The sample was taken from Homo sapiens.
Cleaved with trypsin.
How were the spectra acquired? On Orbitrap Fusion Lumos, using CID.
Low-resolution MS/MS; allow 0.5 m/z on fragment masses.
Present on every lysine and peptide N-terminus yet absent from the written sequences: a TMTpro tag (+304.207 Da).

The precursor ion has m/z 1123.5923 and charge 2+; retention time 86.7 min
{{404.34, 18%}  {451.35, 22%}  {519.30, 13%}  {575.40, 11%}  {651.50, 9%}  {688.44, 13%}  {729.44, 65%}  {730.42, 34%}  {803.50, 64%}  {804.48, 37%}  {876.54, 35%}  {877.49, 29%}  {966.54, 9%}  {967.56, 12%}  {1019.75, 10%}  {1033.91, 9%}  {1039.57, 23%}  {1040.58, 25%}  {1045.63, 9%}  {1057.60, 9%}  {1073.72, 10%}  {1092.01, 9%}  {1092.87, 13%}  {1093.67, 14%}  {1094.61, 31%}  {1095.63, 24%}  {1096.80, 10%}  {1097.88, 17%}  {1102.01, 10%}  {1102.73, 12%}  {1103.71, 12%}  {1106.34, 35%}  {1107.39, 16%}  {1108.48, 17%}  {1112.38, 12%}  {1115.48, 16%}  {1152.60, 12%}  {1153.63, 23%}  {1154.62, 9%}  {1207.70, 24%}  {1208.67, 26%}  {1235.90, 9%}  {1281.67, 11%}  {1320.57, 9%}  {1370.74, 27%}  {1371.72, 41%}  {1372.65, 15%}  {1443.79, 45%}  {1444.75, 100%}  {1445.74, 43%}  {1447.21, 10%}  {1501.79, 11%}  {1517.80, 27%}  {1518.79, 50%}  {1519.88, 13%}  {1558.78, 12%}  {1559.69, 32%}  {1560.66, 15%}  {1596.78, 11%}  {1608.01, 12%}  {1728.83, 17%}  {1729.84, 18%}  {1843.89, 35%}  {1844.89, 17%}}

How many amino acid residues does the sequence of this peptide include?
The peptide has 16 residues.

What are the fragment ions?
ion	m/z
y4	519.30
y6	729.44
y7	876.54
y8	1039.57
y9	1152.60
y11	1443.79
y12	1558.78
y14	1728.83
b1	404.34
b3	575.40
b4	688.44
b5	803.50
b6	966.54
b7	1094.61
b8	1207.70
b9	1370.74
b10	1517.80
b11-H2O	1596.78
y6 13C	730.42
b5 13C	804.48
b7 13C	1095.63
y14 13C	1729.84

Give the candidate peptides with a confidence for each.
VNGIDYQLYFPITQDR
Match confidence: 0.99
Next best: none

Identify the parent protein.
Small ribosomal subunit protein uS9m (MRPS9, P82933), residues 295 to 310.

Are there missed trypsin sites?
The peptide contains none.

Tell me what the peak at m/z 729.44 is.
You are looking at y6 at m/z 729.44, which corresponds to the last 6 residues (PITQDR), charge 1+.